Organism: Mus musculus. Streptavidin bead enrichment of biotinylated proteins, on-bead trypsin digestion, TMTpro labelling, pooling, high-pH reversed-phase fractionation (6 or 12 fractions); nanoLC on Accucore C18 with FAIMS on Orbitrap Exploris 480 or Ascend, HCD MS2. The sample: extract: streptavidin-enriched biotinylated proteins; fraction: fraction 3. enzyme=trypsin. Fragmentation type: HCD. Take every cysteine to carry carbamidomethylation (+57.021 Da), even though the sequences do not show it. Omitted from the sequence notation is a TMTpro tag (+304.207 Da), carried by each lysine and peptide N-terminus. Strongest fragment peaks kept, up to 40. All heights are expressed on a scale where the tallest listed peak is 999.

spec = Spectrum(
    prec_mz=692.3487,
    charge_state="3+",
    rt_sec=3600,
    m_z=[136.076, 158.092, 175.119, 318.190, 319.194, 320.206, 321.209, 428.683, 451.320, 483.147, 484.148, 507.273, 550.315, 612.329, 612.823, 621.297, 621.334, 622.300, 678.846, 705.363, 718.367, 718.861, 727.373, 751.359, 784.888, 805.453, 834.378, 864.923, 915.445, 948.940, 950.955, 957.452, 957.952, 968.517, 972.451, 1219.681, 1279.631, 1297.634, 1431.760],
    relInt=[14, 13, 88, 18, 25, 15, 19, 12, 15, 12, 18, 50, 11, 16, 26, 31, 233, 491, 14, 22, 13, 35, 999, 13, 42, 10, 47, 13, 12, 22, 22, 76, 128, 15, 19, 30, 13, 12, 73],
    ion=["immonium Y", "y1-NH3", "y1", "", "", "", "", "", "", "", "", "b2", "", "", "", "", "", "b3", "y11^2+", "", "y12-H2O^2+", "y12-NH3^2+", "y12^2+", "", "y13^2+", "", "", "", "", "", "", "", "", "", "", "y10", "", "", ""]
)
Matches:
* SDDPDQQYLILNTAR and a sodium ion in place of a proton (+21.982 Da), position not fixed by the fragments 40%
Neutral mass: 2074.024 Da